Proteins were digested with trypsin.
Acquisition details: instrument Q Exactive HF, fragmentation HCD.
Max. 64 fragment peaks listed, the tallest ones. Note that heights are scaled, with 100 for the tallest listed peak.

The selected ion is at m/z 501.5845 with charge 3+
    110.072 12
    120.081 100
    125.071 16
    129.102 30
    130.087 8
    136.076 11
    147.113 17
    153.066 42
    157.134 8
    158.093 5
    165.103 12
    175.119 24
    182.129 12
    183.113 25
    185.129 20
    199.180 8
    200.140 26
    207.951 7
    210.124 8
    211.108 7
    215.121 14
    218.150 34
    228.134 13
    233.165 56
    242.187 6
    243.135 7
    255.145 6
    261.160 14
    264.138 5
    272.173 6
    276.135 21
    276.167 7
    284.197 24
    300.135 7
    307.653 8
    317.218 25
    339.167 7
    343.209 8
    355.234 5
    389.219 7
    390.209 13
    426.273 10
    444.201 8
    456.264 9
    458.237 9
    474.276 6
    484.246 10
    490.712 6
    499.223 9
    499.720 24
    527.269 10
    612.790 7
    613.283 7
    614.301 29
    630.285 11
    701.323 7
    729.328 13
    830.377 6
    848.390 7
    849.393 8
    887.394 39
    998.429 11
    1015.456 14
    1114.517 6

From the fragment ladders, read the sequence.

Precursor neutral mass is 1501.732 Da (m/z 501.5845, charge state 3+).

Reading the y ions from the C-terminus, with water plus a proton (19.018) as the start:
y1 175.119: +156.101 = R
y2 276.167: +101.048 = T
y3 390.209: +114.042 = N
y4 527.269: +137.060 = H
y5 614.301: +87.032 = S
y6 729.328: +115.027 = D
y7 830.377: +101.049 = T
y8 887.394: +57.017 = G
y9 1015.456: +128.062 = Q
y10 1114.517: +99.061 = V
MH+ minus the last y ion: 388.22 = an open gap

b series, read from the N-terminus, beginning at a proton (1.007):
b2 261.160: +260.153 = a gap (could be F + L/I, in either order)
b3 389.219: +128.059 = Q

These singly charged ions give only part of the sequence: {260.153}QVQGTDSHNTR.

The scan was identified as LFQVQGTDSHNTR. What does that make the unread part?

Gap 260.153 -> LF (260.152)
Peptide mass: 1501.727 Da (calculated).

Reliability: very strong
Ion assignments: 175.119 -> y1; 276.167 -> y2; 390.209 -> y3; 527.269 -> y4; 264.138 -> y4++; 614.301 -> y5; 307.653 -> y5++; 729.328 -> y6; 830.377 -> y7; 887.394 -> y8; 444.201 -> y8++; 1015.456 -> y9; 1114.517 -> y10; 261.160 -> b2; 389.219 -> b3; 158.093 -> y1-NH3; 998.429 -> y9-NH3; 499.223 -> y9-H2O++; 499.720 -> y9-NH3++; 612.790 -> y11-H2O++; 613.283 -> y11-NH3++; 233.165 -> a2; 200.140 -> int. QV-CO; 228.134 -> int. QV; 276.135 -> int. FQ; 110.072 -> imm. H; 120.081 -> imm. F